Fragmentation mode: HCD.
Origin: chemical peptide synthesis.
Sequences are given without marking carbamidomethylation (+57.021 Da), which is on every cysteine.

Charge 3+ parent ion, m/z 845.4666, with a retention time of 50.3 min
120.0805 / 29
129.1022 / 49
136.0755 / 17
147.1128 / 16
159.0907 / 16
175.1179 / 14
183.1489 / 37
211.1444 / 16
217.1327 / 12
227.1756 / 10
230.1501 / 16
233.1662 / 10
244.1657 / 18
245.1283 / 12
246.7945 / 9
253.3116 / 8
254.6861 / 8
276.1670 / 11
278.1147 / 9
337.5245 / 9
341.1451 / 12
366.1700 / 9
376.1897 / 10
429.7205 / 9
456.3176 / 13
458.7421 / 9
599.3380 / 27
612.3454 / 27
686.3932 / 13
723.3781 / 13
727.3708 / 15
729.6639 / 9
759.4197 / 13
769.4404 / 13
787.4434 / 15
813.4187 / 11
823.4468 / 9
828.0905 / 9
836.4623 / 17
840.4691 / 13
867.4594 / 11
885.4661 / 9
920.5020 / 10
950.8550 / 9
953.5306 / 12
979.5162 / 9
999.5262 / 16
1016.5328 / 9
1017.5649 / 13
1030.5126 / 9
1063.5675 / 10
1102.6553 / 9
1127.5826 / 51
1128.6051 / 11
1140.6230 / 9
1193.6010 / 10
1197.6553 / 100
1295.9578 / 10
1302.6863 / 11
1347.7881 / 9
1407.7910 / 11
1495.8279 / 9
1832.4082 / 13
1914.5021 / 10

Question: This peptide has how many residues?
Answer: Its length is 22 residues.

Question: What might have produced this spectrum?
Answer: TKLITETPDQPIPFLIDHLQSK (prob. 0.99)

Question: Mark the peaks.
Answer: [(147.1128, "y1"), (612.3454, "y5"), (727.3708, "y6"), (840.4691, "y7"), (953.5306, "y8"), (1197.6553, "y10"), (599.3380, "y10(2+)"), (1407.7910, "y12"), (230.1501, "b2"), (456.3176, "b4"), (787.4434, "b7"), (999.5262, "b9"), (1127.5826, "b10"), (129.1022, "y1-H2O"), (823.4468, "y7-NH3"), (759.4197, "y13-H2O(2+)"), (769.4404, "b7-H2O"), (183.1489, "int. PI-CO"), (211.1444, "int. PI"), (217.1327, "int. PF-CO"), (227.1756, "int. LI"), (245.1283, "int. PF"), (341.1451, "int. PDQ"), (723.3781, "int. PFLIDH"), (120.0805, "imm. F")]

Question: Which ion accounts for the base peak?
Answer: m/z: 1197.6553 | Ion: y10 | Description: the last 10 residues (PFLIDHLQSK), charge 1+

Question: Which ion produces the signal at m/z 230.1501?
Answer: The m/z 230.1501 peak is b2, meaning the first 2 residues (TK), charge 1+.

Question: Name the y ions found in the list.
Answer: y1, y5, y6, y7, y8, y10 and y12.